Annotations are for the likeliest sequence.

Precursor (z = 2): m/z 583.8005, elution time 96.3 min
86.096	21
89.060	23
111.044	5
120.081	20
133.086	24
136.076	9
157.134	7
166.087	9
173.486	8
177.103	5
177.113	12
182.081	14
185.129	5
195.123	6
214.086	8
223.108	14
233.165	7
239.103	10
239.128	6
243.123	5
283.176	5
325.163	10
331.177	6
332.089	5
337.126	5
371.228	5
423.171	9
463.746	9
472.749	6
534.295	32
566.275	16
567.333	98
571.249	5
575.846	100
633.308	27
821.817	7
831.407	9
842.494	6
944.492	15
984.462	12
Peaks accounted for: {"y5": 534.295, "b5": 633.308, "imm L/I": 86.096, "imm F": 120.081, "b8": 944.492, "y2": 223.108, "b7": 831.407, "y1": 166.087, "b3": 423.171}
ID: FM[Oxidation]QPIPTIGF
Assignment confidence: 99%
Not ruled out: -
Modified residues: oxidation on M2; Molecular formula: C56H83N11O14S; Precursor error: +2.0 ppm; Matched intensity: 26%; Protein match: E3 ubiquitin-protein ligase TRIM23 (TRIM23, P36406); Residues: 429-438

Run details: Organism: Homo sapiens. These are peptides measured without any protease digest. MS instrument: Orbitrap Fusion.